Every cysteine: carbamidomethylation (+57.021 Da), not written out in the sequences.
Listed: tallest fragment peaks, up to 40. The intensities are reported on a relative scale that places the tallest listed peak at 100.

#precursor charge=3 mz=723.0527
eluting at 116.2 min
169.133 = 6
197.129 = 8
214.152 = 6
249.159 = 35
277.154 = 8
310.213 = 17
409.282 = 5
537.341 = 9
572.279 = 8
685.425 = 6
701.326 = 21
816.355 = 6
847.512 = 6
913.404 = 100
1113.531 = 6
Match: YLPVLVQAGLSLPDESYFR, probability 90%
Mods: none
Precursor error: +0.1 ppm
Intensity explained: 95%
Backbone bonds with an ion: 7 of 18
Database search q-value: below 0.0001
Precursor neutral mass: 2166.136 Da
Stretches of unproven order: Y1-L2, P3-V6, Q7-L10, S11-L12, S16-R19
Identified fragments:
- internal PV-CO, 169.133
- internal PV, 197.129
- a2, 249.159
- b2, 277.154
- internal LPV, 310.213
- internal PVLV, 409.282
- internal PVLVQ, 537.341
- y4, 572.279
- b6, 685.425
- y5, 701.326
- y6, 816.355
- y7, 913.404
- y9, 1113.531

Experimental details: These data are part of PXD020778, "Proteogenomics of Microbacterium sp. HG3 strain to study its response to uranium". The material is from Microbacterium sp. Conditions of this sample: strain: HG3. The protease used was trypsin. MS/MS acquired on Q Exactive HF.